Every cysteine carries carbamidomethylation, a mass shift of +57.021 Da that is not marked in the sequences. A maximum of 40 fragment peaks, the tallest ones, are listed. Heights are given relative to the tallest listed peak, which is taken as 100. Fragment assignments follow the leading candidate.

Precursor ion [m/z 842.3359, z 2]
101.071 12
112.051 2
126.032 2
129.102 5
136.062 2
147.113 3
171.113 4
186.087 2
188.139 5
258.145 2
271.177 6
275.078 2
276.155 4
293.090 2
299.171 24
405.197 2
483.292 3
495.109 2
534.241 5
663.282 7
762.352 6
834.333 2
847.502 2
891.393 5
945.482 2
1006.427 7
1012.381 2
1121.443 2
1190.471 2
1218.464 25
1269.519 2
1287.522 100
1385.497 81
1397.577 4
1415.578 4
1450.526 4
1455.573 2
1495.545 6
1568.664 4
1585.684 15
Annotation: imm. Q = 101.071; y1-H2O = 129.102; y1 = 147.113; b2 = 171.113; internal GQ = 186.087; y2-H2O = 258.145; a3 = 271.177; y2 = 276.155; b3 = 299.171; y3 = 405.197; internal PS[Phospho]DD = 495.109; y4 = 534.241; y5 = 663.282; y6 = 762.352; y7 = 891.393; y8 = 1006.427; y9 = 1121.443; y10-H3PO4 = 1190.471; y11-H3PO4 = 1287.522; y11 = 1385.497; y12-H3PO4 = 1415.578; y12-H2O = 1495.545
Sequence: IGQPS[Phospho]DDEVEEEEK (99%)
Mods: phosphorylation on S5
Elemental formula: C65H103N16O34P
Monoisotopic mass: 1682.6560 Da
Mass error: +0.7 ppm
Intensity explained: 78%
Bond coverage: 11 of 13
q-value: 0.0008
Source protein: DUF4200 domain-containing protein (A0A913Y0D5)
Location: 104-117
Organism: Exaiptasia diaphana
Stretches of unproven order: I1-G2, P4-S5

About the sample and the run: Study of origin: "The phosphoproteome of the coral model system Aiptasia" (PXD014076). Material from Exaiptasia diaphana was analysed. The sample: material: whole anemones; extract: TiO2 phosphopeptide enrichment after high pH fractionation. Digestion enzyme: trypsin. Fragments with a clear isotope pattern were recalculated as singly charged ions.